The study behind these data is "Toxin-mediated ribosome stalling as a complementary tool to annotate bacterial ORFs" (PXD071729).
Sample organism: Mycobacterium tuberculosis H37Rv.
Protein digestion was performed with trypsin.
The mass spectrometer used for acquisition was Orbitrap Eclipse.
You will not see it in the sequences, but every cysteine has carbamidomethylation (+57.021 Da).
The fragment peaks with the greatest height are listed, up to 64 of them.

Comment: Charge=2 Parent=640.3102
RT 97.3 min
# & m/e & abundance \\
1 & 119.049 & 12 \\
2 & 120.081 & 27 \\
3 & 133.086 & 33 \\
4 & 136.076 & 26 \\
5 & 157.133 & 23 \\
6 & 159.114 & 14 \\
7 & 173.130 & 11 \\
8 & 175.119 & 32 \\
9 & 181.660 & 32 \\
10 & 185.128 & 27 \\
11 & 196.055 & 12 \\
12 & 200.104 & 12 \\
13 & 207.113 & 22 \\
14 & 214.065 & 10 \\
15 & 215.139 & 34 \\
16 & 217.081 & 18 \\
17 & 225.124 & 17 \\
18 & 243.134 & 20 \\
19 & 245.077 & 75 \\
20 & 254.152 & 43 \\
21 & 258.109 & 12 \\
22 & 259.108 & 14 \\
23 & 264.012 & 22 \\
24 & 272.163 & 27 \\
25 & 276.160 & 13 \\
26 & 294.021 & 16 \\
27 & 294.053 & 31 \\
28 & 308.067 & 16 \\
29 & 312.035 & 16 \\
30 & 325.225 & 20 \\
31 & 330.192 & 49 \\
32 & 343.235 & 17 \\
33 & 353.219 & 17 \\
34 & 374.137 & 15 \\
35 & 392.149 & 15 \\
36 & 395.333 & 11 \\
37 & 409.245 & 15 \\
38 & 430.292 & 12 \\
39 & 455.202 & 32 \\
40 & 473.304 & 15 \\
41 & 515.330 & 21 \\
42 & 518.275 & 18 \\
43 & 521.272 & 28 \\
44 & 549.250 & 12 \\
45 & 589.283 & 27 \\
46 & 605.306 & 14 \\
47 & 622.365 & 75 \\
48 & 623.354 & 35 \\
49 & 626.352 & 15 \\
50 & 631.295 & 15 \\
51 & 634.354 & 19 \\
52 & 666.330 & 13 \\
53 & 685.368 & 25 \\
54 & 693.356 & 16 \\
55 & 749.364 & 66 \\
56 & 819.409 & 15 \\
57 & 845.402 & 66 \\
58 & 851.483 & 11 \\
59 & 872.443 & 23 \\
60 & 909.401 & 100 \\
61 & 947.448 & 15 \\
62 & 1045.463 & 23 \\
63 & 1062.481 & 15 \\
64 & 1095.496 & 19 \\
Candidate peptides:
#1 LASVCGSSPVM[Oxidation]R - 99%
Modified residues: oxidation on M11 | Molecular formula: C51H90N16O18S2 | Monoisotopic mass: 1278.6060 Da | Mass error: -0.2 ppm | Explained intensity: 33% | Bonds covered: 7 of 11 | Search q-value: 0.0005 | Organism: Mycobacterium tuberculosis
Annotation: [(909.401, "y8+"), (845.402, "y8-CH4SO+"), (749.364, "y7+"), (254.152, "b3-H2O+"), (175.119, "y1+"), (455.202, "y8++"), (272.163, "b3+"), (185.128, "b2+"), (685.368, "y7-CH4SO+"), (157.133, "a2+"), (1095.496, "y10+"), (518.275, "y4+"), (353.219, "b4-H2O+"), (631.295, "precursor-H2O++"), (605.306, "y5+")]